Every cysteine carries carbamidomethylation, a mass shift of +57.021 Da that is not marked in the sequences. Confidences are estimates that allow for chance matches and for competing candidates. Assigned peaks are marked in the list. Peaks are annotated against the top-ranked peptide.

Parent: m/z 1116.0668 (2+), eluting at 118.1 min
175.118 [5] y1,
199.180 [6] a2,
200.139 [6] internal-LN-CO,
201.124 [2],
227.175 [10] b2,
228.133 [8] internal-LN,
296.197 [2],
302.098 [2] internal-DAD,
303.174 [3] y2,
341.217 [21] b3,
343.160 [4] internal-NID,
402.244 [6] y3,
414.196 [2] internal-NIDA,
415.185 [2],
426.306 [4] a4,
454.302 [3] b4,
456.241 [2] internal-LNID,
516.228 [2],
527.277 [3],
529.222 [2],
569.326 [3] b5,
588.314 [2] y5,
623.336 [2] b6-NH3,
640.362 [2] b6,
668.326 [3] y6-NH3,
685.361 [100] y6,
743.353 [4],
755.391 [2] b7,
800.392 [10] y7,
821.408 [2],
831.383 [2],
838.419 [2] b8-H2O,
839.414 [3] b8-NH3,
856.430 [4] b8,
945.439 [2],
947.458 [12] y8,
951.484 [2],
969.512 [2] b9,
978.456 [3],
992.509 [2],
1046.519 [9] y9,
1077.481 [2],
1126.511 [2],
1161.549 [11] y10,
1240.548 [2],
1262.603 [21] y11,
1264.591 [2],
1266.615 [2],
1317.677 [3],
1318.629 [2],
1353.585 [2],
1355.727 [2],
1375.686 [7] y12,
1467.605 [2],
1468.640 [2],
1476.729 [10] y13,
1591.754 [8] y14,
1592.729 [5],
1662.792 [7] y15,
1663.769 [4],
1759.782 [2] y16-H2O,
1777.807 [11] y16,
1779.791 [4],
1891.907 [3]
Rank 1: LLNIDADTLTDVFDPGEVQR 0.99
Mods: none
Formula: C97H155N25O35
Error: +3.3 ppm
Share of listed intensity explained: 83%
Cleavages seen: 17 of 19
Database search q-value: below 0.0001

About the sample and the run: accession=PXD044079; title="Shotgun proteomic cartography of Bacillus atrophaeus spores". The sample was taken from Bacillus atrophaeus ATCC 9372. Sample conditions: strain: ATCC 9372; material: spores; extract: SDS-PAGE single band, trypsin digest. Digestion: trypsin. Measured on Q Exactive HF.